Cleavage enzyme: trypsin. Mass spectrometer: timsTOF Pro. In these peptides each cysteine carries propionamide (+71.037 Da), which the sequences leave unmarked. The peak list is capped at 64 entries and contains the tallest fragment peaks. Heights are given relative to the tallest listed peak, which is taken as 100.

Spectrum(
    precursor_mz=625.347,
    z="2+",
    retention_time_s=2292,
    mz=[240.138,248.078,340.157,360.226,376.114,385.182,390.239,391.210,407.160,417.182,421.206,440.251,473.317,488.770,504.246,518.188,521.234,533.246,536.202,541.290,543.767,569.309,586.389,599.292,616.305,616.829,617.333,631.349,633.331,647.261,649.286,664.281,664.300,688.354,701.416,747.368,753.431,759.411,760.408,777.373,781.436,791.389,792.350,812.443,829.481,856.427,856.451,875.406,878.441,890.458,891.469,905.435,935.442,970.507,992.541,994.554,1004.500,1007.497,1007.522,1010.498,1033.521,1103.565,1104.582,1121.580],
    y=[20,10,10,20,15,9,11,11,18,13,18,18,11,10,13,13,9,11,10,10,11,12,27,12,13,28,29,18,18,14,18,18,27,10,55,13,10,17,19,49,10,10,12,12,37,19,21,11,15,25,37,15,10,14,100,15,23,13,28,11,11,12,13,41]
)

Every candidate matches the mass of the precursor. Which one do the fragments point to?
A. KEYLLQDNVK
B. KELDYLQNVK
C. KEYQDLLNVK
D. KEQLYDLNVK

The peptide is KEYQDLLNVK (C). Matched b and y ions per candidate: 8 for A, 6 for B, 11 for C and 8 for D.

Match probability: 99%
Peaks accounted for:
360.226: y3+
586.389: y5+
701.416: y6+
829.481: y7+
992.541: y8+
1121.580: y9+
421.206: b3+
777.373: b6+
890.458: b7+
1004.500: b8+
1103.565: b9+
812.443: y7-NH3+
647.261: b5-NH3+
616.829: precursor-NH3++
617.333: precursor-NH3++ M+1